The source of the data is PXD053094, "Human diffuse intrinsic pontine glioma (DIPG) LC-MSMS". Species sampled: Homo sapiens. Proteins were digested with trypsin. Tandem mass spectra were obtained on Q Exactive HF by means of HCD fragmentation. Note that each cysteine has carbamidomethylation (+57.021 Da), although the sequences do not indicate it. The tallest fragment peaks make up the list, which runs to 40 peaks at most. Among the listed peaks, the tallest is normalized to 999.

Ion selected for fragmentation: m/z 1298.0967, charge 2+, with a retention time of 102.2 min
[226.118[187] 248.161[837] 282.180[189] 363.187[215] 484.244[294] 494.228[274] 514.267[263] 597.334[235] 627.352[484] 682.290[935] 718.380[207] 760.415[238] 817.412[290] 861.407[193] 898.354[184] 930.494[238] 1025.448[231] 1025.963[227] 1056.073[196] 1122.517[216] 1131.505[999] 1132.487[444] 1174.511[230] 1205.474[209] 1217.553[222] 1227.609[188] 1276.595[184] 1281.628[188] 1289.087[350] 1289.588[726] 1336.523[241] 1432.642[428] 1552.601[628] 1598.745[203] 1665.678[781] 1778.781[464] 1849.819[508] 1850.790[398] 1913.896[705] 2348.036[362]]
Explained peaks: y2 at 248.161, y3 at 363.187, y4 at 494.228, y6 at 682.290, y8 at 898.354, y11 at 1205.474, y12 at 1336.523, y14 at 1552.601, y15 at 1665.678, y16 at 1778.781, y17 at 1849.819, y19^2 at 1025.448, y21^2 at 1131.505, b8 at 817.412, b9 at 930.494, b15 at 1598.745, b18 at 1913.896, b22 at 2348.036, parent-H2O^2 at 1289.087, parent-NH3^2 at 1289.588, internal PDSLA at 484.244
Best hit: YGLPDSLAILSEMGEVTDGMMDTK, carrying a sodium ion in place of a proton (+21.982 Da) at an undetermined site
Est. probability: 90%
Source protein: PAT complex subunit CCDC47 (CCDC47, Q96A33)
Protein's organism: Homo sapiens